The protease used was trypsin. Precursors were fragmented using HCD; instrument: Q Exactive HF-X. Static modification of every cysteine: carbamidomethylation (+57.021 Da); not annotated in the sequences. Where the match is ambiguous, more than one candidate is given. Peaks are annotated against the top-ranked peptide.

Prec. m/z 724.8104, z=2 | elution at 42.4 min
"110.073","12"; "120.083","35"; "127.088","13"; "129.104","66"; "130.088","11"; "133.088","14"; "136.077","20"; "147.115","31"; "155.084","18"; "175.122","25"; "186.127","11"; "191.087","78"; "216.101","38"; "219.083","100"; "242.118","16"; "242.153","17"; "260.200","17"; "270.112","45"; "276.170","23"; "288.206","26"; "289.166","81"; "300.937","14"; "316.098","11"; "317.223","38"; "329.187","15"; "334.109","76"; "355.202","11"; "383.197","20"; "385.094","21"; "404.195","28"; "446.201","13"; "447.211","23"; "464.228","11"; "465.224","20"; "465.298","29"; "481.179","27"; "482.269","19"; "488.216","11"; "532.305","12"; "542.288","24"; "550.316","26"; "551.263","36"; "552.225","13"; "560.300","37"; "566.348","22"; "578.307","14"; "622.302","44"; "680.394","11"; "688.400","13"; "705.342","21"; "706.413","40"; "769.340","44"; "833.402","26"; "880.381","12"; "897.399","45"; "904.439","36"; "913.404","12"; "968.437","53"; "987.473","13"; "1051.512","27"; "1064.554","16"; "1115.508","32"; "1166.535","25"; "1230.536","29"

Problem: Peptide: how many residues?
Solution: Peptide length = 12 residues.

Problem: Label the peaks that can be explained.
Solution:
- 175.122: y1+
- 289.166: y2+
- 404.195: y3+
- 551.263: y4+
- 622.302: y5+
- 769.340: y6+
- 897.399: y7+
- 968.437: y8+
- 1115.508: y9+
- 1230.536: y10+
- 219.083: b2+
- 334.109: b3+
- 481.179: b4+
- 552.225: b5+
- 705.342: y6-CH4SO+
- 833.402: y7-CH4SO+
- 904.439: y8-CH4SO+
- 1051.512: y9-CH4SO+
- 1166.535: y10-CH4SO+
- 155.084: b2-CH4SO+
- 270.112: b3-CH4SO+
- 316.098: b3-H2O+
- 488.216: b5-CH4SO+
- 191.087: a2+
- 120.083: Imm-F

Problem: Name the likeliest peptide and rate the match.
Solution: M(ox)ADFAQM(ox)AFDNR (confidence 99%)

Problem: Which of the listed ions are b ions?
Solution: b2, b3, b4 and b5.

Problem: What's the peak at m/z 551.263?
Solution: For m/z 551.263, the assignment is y4+: the last 4 residues (FDNR), charge 1+.

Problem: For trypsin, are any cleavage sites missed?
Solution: The peptide contains none.

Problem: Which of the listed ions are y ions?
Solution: y1, y2, y3, y4, y5, y6, y7, y8, y9 and y10.